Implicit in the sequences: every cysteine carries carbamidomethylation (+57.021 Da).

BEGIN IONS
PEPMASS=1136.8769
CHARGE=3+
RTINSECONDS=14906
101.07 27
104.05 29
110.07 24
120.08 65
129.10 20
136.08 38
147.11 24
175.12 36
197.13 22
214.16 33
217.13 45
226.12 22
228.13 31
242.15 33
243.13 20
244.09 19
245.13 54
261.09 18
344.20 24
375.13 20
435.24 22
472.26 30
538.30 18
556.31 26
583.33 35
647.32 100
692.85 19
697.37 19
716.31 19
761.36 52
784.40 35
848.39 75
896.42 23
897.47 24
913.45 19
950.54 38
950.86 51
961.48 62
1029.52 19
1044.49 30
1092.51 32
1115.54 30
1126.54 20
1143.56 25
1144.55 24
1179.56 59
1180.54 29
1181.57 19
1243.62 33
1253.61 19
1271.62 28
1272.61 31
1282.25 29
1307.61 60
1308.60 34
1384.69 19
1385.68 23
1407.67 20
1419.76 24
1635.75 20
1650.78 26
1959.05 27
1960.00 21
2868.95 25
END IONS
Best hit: QLLSNPEMMVQIMENPFVQSMLSNPDLM(+15.99)R, probability 0.99
Mods: oxidation on M28 | Calculated monoisotopic mass: 3407.6056 Da | Cleavages seen: 17 of 28 | From protein: Ubiquilin-1 (UBQLN1, Q9UMX0) | Protein's organism: Homo sapiens | Measured neutral mass: 3407.609 Da | Residues the ladder does not order: Q1-L2, L3-N5, P6-M8, M13-N15, P16-V18, P25-D26, L27-M28
Assigned peaks:
a_1+	101.07
Imm-M	104.05
Imm-F	120.08
y_1+	175.12
a_2+	214.16
int(VQ)	228.13
b_2+	242.15
int(EN)	244.09
int(IM)	245.13
int(EM)	261.09
int(PFV)	344.20
int(MEN)	375.13
y_3+	435.24
int(MVQI)	472.26
b_5-H2O+	538.30
b_5+	556.31
y_5+	647.32
y_6-CH4SO+	697.37
int(PEMMVQ)	716.31
y_6+	761.36
y_7-CH4SO+	784.40
y_7+	848.39
b_8-NH3+	896.42
b_8+	913.45
y_8+	961.48
b_9+	1044.49
y_9+	1092.51
parent-CH4SO+++	1115.54
b_10-NH3+	1126.54
b_10+	1143.56
y_10+	1179.56
a_11+	1243.62
b_11-H2O+	1253.61
b_11+	1271.62
y_11+	1307.61
b_12+	1384.69
b_12+ isotope	1385.68
y_14+	1650.78

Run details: The sample derives from Homo sapiens. Sample conditions: material: cells; extract: HLA class I bound peptides (immunoprecipitation); fraction: SCX fraction 3. Note that fragmentation was by HCD.